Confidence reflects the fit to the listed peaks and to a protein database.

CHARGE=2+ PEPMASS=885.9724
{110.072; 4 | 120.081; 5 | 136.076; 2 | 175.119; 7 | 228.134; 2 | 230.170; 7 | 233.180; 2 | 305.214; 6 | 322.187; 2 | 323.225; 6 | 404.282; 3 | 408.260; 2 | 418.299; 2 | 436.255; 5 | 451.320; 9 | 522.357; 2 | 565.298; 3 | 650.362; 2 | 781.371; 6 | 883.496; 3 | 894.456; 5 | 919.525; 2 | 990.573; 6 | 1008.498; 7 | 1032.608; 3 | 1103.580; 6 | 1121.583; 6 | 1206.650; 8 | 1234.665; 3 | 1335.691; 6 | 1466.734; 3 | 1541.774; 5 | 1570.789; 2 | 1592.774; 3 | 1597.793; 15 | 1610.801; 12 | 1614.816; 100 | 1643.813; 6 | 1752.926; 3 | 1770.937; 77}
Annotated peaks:
175.119	y1
322.187	y2
650.362	y5
990.573	y8
1206.650	y10
1335.691	y11
436.255	b1
565.298	b2
781.371	b4
894.456	b5
1008.498	b6
1121.583	b7
1234.665	b8
1103.580	b7-H2O
408.260	a1
1770.937	prec
120.081	imm. F
305.214	whole tag
Proposed sequence: [+304.2071]-MESELNLLNTFR [confident, 99%]
PTMs: a TMTpro tag on the N-terminus | Formula: C71[13C]7H128N18[15N]2O24S | Intensity explained: 45% | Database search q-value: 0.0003 | Species: Python bivittatus | Residues the ladder does not order: S3-E4, N9-T10

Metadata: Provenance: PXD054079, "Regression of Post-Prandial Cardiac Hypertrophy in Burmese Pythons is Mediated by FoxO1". The sample under study is from Python bivittatus. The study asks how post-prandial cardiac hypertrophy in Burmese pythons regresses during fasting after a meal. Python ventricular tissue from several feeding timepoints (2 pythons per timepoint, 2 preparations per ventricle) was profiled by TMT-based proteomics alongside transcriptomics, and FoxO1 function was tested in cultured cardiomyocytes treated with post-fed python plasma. Recorded for this sample: material: heart ventricle tissue; mixed: pooled feeding timepoints (TMT multiplex). The proteins were cleaved with trypsin. MS/MS acquired on Q Exactive HF-X. The peak lists were processed by MaxQuant, which moves fragments of known charge to their 1+ m/z.